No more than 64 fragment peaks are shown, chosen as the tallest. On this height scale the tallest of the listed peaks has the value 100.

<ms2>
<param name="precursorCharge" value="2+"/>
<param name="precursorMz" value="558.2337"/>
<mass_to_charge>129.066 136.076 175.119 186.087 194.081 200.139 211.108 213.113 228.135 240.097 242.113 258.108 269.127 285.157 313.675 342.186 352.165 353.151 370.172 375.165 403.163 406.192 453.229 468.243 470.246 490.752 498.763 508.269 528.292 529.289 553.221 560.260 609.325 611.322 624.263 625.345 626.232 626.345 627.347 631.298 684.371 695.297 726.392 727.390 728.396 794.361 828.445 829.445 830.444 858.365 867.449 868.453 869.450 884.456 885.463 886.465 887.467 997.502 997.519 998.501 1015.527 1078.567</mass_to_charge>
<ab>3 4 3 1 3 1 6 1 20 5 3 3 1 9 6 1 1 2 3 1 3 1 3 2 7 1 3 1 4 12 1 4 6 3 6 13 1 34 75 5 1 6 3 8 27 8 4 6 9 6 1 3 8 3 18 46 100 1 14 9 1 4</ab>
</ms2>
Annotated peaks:
ion	m/z
y_1+	175.119
y_3+	406.192
y_4+	553.221
y_5+	624.263
y_6+	695.297
y_7+	858.365
b_2+	258.108
y_5-CH4SO+	560.260
y_6-CH4SO+	631.298
y_7-CH4SO+	794.361
b_2-H2O+	240.097
b_3-H2O+	403.163
imm(Y)	136.076
Rank 1: EQYAAM(ox)C(cam)AR - 90%
PTMs: oxidation on M6 and carbamidomethylation on C7
Formula: C44H70N14O16S2
Theoretical neutral mass: 1114.4536 Da
Precursor error: -0.6 ppm
Explained intensity: 10%
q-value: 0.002
Measured neutral mass: 1114.453 Da
Order not shown by the fragments: E1-Q2, C7-A8

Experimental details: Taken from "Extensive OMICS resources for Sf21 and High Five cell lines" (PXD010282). The study's record names Spodoptera frugiperda and Trichoplusia ni. Experimental condition: strain: High Five; material: cells; extract: tryptic peptides, high pH reversed-phase prefractionated; method: MaxQuant Andromeda peak list, HCD FTMS. Digestion enzyme: trypsin. Note that fragments of known charge are reported as if singly charged.